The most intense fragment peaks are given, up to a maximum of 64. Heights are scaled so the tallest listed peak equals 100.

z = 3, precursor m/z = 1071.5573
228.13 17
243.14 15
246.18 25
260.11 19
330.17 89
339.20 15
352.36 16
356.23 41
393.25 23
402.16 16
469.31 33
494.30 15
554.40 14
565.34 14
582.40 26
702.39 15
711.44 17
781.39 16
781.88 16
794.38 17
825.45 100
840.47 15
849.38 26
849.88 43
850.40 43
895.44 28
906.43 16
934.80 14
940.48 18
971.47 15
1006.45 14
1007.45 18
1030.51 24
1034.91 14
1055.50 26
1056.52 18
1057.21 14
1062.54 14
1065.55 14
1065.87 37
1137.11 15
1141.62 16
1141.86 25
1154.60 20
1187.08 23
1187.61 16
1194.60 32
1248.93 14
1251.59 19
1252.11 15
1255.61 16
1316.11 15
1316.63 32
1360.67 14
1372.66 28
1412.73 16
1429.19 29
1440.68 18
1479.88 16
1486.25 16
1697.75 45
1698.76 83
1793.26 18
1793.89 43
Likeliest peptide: KNIILEEGKEILVGDVGQTVDDPYATFVK and a sodium ion in place of a proton (+21.982 Da), position not fixed by the fragments
Confidence: 0.90
Source protein: Cofilin-1 (CFL1, P23528)
Residues: 45-73
Organism: Homo sapiens
Observed mass: 3211.650 Da
Identified fragments: b2+ (243.14), y2+ (246.18), b3-NH3+ (339.20), b3+ (356.23), y3+ (393.25), b4+ (469.31), y4+ (494.30), a5+ (554.40), y5+ (565.34), b5+ (582.40), b6+ (711.44), y7+ (825.45), b7+ (840.47), y8+ (940.48), y9+ (1055.50), precursor-H2O+++ (1065.55), precursor-NH3+++ (1065.87), b21++ (1137.11), y22++ (1187.08), b22++ (1194.60), y11+ (1255.61), y25++ (1372.66), y13+ (1440.68), b13+ (1479.88)

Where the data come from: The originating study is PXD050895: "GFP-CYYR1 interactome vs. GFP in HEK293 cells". The sample originates from Homo sapiens. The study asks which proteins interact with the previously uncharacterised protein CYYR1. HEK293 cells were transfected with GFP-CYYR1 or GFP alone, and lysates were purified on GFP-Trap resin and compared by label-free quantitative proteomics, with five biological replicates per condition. Recorded for this sample: strain: HEK293; material: cell lysate; extract: GFP-Trap affinity pull-down. Digested with trypsin. Mass spectrometer: Q Exactive HF-X. Fragmentation method: HCD.